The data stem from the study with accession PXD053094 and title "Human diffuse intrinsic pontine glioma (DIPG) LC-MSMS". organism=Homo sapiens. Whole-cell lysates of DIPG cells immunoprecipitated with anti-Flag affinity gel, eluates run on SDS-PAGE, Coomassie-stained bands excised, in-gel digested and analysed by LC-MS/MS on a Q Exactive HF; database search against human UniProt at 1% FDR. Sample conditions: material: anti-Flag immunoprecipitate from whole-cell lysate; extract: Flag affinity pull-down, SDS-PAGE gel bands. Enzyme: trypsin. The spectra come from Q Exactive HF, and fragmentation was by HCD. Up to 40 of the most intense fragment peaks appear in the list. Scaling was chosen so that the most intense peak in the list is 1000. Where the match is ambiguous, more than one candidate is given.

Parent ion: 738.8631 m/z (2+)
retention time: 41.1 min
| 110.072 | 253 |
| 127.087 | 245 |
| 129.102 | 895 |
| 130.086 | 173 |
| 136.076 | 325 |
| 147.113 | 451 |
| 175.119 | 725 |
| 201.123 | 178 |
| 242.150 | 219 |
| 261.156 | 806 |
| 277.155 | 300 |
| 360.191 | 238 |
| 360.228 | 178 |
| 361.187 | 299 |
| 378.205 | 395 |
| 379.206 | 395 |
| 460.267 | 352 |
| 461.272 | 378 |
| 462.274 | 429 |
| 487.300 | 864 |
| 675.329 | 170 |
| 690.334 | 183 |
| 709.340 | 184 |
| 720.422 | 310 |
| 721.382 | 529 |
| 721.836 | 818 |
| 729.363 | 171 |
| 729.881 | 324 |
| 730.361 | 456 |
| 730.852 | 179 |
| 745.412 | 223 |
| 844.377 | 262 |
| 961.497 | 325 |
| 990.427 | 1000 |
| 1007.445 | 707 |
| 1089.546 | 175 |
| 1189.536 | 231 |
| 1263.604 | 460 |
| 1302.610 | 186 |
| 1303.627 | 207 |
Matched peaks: 175.119 y_1, 487.300 y_4, 1263.604 y_11, 990.427 b_8, 1189.536 b_10, 1302.610 b_11, 730.361 precursor-NH3++, 136.076 immonium Y
Ranked matches:
1. [Carbamidomethyl]-RPQGESYDQAIR, probability 30%